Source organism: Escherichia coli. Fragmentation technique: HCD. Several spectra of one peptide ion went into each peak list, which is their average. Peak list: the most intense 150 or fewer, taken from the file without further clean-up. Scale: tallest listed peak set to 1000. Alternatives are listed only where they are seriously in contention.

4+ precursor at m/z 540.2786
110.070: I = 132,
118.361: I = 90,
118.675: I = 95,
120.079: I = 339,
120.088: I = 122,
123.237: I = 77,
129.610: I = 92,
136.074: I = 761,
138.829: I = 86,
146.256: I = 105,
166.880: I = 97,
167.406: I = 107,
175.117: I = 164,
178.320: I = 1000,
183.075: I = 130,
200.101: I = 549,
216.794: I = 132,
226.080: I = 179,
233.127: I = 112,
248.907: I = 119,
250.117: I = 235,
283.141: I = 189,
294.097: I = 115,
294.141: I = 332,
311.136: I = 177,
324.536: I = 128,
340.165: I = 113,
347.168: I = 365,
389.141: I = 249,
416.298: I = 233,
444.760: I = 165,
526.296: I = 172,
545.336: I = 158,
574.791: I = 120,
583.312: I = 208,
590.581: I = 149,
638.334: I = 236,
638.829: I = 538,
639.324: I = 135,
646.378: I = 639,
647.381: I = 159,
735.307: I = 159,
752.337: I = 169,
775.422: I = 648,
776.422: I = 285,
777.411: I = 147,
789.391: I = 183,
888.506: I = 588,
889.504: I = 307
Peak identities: Imm-F 120.079, Imm-Y 136.074, y1 175.117, b2-NH3 183.075, b2 200.101, internal FY-CO 283.141, internal FY 311.136, b3 347.168, y3 416.298, y7^2 444.760, y8^2 526.296, y4 545.336, y9-NH3^2 574.791, y9^2 583.312, y10-H2O^2 638.334, y10-NH3^2 638.829, y10-NH3^2+i 639.324, y5 646.378, y5+i 647.381, b6-NH3 735.307, b6 752.337, y6 775.422, y6+i 776.422, y7 888.506, y7+i 889.504
Assignment: AQFYQNLQNYLETELKR
ID confidence: 99%
Elemental formula: C97H148N26O30; Backbone bonds with an ion: 11 of 16; Protein's organism: Escherichia coli